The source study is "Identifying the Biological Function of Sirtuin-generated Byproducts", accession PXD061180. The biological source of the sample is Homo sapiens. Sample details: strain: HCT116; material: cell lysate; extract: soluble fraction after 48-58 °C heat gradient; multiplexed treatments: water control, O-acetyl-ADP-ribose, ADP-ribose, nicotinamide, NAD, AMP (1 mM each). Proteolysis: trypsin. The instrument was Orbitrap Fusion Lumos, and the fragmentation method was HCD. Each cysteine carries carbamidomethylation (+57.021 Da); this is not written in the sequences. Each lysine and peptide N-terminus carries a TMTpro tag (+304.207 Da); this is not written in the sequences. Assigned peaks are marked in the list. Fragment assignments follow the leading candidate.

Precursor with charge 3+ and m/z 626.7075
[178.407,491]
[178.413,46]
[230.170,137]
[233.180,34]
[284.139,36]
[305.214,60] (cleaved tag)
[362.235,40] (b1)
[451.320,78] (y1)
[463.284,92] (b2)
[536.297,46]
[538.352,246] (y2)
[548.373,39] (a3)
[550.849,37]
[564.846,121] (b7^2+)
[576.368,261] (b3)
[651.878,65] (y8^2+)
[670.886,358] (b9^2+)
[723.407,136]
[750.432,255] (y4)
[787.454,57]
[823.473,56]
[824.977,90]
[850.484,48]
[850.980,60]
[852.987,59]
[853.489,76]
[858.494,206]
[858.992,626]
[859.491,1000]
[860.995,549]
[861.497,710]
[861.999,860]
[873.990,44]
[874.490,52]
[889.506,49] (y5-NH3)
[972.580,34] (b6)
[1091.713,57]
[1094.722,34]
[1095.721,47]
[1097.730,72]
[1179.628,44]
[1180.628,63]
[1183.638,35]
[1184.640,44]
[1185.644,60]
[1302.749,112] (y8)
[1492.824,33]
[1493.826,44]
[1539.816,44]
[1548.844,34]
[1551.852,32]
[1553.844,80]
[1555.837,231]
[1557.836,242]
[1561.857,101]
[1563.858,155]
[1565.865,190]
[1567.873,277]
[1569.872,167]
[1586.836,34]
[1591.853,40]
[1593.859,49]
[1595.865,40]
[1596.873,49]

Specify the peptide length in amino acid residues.
The peptide is 11 residues long.

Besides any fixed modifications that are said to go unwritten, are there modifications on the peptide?
No modification to report.

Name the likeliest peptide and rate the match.
* GTLPWLRPDSK, firm, 99%

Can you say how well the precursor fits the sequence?
-0.7 ppm, based on a calculated m/z of 626.7079.

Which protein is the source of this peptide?
S-adenosylmethionine synthase isoform type-2 (MAT2A, P31153), residues 171 to 181.

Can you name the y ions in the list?
y1, y2, y4 and y8.

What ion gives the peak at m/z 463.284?
m/z 463.284: b2, the first 2 residues (GT), charge 1+.